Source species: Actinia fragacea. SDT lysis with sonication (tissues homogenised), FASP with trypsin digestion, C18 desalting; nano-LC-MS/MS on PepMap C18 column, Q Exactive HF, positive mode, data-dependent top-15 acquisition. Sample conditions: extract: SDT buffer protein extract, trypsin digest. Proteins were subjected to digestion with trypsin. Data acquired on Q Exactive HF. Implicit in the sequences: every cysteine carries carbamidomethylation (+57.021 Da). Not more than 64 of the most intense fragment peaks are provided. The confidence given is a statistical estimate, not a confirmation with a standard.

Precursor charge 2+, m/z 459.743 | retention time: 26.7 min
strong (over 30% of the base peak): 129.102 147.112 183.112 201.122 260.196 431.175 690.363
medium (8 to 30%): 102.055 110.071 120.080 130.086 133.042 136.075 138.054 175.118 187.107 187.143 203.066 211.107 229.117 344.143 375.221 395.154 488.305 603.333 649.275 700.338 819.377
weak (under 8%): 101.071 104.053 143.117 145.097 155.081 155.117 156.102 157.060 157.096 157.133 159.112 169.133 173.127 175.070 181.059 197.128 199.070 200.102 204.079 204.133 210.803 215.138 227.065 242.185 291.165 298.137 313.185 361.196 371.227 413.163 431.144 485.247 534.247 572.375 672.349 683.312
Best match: EVSDLDIK
Probability correct: 0.99
Formula: C39H67N9O16
Calculated monoisotopic mass: 917.4706 Da
Matched intensity: 56%
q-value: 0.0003
Order not shown by the fragments: E1-V2
Ion assignments: {"102.055": "a1", "129.102": "y1-H2O", "130.086": "y1-NH3", "147.112": "y1", "159.112": "int. VS-CO", "175.070": "int. SD-CO", "187.107": "int. VS", "201.122": "a2", "203.066": "int. SD", "211.107": "b2-H2O", "229.117": "b2", "242.185": "y2-H2O", "260.196": "y2", "298.137": "b3-H2O", "344.143": "int. DLD", "375.221": "y3", "413.163": "b4-H2O", "431.175": "b4", "488.305": "y4", "603.333": "y5", "672.349": "y6-H2O", "690.363": "y6"}